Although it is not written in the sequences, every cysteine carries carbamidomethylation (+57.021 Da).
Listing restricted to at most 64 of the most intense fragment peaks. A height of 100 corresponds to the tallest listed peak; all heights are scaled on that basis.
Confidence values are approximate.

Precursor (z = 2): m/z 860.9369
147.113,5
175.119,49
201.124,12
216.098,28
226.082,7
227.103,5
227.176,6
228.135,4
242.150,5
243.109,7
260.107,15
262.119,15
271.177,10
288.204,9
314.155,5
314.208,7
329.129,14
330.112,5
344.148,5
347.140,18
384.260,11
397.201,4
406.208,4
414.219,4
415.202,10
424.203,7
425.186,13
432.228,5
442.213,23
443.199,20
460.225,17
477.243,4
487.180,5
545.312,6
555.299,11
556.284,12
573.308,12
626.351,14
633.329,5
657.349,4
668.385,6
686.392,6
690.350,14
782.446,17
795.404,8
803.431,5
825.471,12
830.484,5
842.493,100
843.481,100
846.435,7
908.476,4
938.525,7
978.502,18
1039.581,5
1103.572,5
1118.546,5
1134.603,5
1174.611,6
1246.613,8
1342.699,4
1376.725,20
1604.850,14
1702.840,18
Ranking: {"SQVTMATGVGVGPELM[Oxidation]K": "90%"}
Modifications: oxidation on M16; Chemical formula: C72H125N19O25S2; Calculated monoisotopic mass: 1719.8535 Da; Precursor mass error: +3.3 ppm; Protein: Isopropylmalate dehydrogenase-like domain-containing protein (g.25621, A0A1B6FY74); Position in protein: 65-81; Neutral mass: 1719.859 Da; Residues the ladder does not order: S1-Q2, V3-M5, T7-V9, G10-V11, P13-M16
Ions assigned: 216.098 [b2] | 782.446 [y8-CH4SO] | 690.350 [y6] | 626.351 [y6-CH4SO] | 846.435 [y8] | 938.525 [y10-CH4SO] | 1174.611 [y12] | 1039.581 [y11-CH4SO] | 1103.572 [y11] | 633.329 [y5] | 147.113 [y1] | 1342.699 [y14-CH4SO]

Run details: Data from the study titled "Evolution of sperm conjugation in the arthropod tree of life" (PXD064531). Protein digestion was performed with trypsin. Data acquired on Orbitrap Fusion Lumos.